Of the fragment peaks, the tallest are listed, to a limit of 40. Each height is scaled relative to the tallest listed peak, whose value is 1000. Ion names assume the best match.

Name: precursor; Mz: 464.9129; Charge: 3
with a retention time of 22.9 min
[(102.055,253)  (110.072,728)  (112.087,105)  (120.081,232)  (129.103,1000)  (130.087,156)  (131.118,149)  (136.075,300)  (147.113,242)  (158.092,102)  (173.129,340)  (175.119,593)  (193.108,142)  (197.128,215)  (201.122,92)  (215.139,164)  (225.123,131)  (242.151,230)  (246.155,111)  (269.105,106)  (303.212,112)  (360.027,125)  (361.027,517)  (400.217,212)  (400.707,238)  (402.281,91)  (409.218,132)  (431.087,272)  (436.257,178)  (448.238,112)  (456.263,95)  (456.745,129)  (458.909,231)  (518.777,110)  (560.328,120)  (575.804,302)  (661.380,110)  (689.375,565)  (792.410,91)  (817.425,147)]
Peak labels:
175.119 → y(1) +R
303.212 → y(2) +K
402.281 → y(3) +V
518.777 → y(8) 2+
575.804 → y(9) 2+ +N
158.092 → y(1)-NH3
225.123 → b(2)-H2O
102.055 → a(1)
215.139 → a(2)
458.909 → p-H2O 3+
112.087 → imm. R-NH3
136.075 → imm. Y
Peptide call: ELNAREDYVKR (0.99)
PTMs: none
Theoretical neutral mass: 1391.7157 Da
Error: +0.8 ppm
Cleavages seen: 5 of 10
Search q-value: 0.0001
Protein match: Pre-mRNA-splicing factor 18 (PRPF18, Q99633)
Protein positions: 202-212
Taxon: Homo sapiens
Observed mass: 1391.717 Da

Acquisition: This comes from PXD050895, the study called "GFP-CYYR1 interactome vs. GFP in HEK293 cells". Organism: Homo sapiens. Experimental condition: strain: HEK293; material: cell lysate; extract: GFP-Trap affinity pull-down. Protease used: trypsin. Acquired on Q Exactive HF-X with HCD.